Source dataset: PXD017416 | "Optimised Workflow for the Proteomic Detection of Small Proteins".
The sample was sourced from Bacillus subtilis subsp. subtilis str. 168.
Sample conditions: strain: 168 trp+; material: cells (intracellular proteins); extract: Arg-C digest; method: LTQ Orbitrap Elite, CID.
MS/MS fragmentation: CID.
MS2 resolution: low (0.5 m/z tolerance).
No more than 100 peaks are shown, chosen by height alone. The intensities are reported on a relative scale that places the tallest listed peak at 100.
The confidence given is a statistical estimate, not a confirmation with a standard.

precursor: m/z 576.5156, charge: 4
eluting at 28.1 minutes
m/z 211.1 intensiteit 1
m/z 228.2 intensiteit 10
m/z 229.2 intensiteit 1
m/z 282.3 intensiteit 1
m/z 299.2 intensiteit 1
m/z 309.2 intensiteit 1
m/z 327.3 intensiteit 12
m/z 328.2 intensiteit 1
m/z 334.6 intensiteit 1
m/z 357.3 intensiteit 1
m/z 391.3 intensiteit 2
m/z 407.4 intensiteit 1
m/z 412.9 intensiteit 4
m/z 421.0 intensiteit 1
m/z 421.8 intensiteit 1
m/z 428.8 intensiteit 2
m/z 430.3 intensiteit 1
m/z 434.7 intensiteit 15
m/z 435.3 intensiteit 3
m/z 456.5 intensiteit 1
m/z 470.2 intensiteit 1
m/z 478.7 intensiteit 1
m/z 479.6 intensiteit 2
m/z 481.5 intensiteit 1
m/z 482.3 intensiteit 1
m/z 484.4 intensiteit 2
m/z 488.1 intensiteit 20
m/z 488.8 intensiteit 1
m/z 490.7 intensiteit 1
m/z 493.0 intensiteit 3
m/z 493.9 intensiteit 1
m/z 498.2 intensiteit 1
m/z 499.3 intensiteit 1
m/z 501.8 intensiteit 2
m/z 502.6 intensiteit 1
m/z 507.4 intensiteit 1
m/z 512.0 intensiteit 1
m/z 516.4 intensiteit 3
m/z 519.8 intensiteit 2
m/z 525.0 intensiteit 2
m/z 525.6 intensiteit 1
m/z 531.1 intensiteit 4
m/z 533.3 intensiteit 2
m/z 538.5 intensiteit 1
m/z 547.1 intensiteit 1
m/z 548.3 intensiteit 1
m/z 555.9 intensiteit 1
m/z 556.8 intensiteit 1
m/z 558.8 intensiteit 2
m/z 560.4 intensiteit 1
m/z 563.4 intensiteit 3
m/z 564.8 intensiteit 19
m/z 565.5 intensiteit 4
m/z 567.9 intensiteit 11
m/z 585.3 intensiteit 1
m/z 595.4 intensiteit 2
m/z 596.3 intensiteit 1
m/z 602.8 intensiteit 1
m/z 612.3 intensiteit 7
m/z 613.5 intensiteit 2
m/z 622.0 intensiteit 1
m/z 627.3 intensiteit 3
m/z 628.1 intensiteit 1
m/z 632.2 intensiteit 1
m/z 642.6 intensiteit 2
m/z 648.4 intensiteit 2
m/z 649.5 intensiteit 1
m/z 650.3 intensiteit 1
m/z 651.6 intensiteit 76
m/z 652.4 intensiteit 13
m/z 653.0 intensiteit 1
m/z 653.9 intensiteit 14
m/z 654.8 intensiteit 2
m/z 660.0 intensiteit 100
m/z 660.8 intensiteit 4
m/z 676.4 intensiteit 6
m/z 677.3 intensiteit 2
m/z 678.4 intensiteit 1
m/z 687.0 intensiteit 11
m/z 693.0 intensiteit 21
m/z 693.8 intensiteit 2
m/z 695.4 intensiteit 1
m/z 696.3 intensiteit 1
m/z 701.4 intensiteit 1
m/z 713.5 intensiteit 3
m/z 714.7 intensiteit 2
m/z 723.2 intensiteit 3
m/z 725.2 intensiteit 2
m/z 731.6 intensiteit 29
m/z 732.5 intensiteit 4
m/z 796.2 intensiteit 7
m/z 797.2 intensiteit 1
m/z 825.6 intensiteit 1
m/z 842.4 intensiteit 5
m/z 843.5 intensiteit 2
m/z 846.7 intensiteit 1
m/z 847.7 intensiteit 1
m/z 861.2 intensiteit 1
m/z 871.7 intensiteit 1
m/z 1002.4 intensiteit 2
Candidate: LNVPGMTEC[+57.0215]PSC[+57.0215]GEMKLSHR (prob. 0.99)
Calculated mass: 2302.0327 Da
Share of listed intensity explained: 69%
Bond coverage: 6 of 19
Source protein: Large ribosomal subunit protein bL32 (rpmF, O34687)
Protein positions: 22-41
Neutral mass: 2302.033 Da
Interpreted peaks: b2 at 228.2, b3 at 327.3, y11^3 at 434.7, y12^3 at 488.1, y13^3 at 531.1, y14^3 at 564.8, b6-NH3 at 595.4, b6-NH3 iso1 at 596.3, b6 at 612.3, b6 iso1 at 613.5, y11^2 at 651.6, y17^3 at 660.0, y18-H2O^3 or y18-NH3^3 at 687.0, y18^3 at 693.0, b7 at 713.5, y12^2 at 731.6, y13^2 at 796.2, b8 at 842.4, b8 iso1 at 843.5, b9 at 1002.4